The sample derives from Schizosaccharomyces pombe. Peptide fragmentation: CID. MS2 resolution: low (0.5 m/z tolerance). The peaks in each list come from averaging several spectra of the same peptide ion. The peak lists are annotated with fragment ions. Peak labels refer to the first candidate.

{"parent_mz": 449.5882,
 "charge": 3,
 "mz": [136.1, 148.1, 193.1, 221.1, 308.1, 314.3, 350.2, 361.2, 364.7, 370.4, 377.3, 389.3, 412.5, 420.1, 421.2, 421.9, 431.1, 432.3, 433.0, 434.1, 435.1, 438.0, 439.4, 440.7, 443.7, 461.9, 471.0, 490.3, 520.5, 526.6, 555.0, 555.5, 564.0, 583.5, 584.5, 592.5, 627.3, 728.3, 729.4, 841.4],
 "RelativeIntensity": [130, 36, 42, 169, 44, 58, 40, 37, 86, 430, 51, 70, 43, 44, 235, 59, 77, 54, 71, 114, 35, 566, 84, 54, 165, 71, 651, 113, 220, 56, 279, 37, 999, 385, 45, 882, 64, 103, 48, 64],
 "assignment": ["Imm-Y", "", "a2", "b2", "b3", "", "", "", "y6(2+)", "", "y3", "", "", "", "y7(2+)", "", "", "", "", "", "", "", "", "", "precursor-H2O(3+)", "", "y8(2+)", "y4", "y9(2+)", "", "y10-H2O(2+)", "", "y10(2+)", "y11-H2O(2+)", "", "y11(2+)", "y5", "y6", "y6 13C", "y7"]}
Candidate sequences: {"YGSVVLTHIVMK": "secure"}
Modifications: none
Calculated mass: 1345.7428 Da
Cleavages seen: 9 of 11
Species: Schizosaccharomyces pombe